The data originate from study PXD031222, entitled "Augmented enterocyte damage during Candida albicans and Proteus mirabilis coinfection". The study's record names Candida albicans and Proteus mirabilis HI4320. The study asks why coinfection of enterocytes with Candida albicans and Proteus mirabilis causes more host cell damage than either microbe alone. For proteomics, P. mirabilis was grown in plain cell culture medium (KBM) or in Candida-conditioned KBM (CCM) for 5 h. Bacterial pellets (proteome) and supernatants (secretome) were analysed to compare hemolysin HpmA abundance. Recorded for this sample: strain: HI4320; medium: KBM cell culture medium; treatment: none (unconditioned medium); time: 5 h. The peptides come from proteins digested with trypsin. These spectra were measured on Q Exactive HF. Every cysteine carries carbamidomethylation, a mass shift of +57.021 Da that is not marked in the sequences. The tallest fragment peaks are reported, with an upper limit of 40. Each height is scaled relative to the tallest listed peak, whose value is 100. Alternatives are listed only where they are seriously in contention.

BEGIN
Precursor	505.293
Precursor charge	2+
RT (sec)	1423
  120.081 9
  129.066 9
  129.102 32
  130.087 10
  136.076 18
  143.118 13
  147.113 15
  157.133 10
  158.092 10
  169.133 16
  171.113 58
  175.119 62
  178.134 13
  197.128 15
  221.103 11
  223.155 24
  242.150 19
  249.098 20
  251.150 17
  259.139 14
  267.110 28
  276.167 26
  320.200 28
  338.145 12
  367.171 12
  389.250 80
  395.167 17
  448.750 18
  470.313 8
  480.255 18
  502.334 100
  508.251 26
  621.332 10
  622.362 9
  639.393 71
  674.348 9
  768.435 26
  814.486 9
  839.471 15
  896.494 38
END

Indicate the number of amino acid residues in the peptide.
It contains 9 residues.

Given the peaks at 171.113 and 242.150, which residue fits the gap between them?
Observed 71.037, residue mass 71.037, matched to alanine (A).

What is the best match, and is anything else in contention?
1. LGAEHIITR [high, 99%]

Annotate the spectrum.
GA internal = 129.07, a2 = 143.12, y1-NH3 = 158.09, b2 = 171.11, y1 = 175.12, HI-CO internal = 223.16, b3 = 242.15, EH-H2O internal = 249.10, HI internal = 251.15, y2-NH3 = 259.14, EH internal = 267.11, y2 = 276.17, y5 2+ = 320.20, AEH internal = 338.15, y3 = 389.25, GAEH internal = 395.17, y8 2+ = 448.75, a5 = 480.26, y4 = 502.33, b5 = 508.25, b6 = 621.33, y5-NH3 = 622.36, y5 = 639.39, y6 = 768.44, y7 = 839.47, y8 = 896.49

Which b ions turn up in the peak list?
b2, b3, b5 and b6.

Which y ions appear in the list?
y1, y2, y3, y4, y5, y6, y7 and y8.

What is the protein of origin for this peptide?
Possible zinc-binding dehydrogenase (PMI3630, B4EX29, Proteus mirabilis), residues 190 to 198.

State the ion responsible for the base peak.
For m/z 502.334, the assignment is y4: the last 4 residues (IITR), charge 1+.